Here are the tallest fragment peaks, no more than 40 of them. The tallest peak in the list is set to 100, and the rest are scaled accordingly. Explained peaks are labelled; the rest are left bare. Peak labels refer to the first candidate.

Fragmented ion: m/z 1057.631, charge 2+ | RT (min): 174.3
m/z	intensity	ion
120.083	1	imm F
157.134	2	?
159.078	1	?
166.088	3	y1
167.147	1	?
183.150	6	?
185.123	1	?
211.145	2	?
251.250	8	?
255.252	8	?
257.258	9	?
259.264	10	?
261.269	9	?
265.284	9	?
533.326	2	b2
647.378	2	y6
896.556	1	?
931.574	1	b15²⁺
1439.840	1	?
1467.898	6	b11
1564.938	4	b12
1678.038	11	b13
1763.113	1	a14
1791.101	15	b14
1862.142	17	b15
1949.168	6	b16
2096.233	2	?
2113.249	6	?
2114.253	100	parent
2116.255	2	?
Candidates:
- [TMTpro]-IDLRPVLGEGLPILASF: 0.90
Theoretical neutral mass: 2113.2472 Da | Matched intensity: 68% | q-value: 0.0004 | Measured neutral mass: 2113.247 Da

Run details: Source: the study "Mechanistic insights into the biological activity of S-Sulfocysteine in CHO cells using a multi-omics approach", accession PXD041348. This sample is of Cricetulus griseus origin. Experimental condition: run type: fraction series; strain: CHO-K1 GS; material: cells; extract: tryptic peptides, high pH reversed-phase fraction; fraction: fraction 4. The digestion used trypsin. Instrument = timsTOF Pro.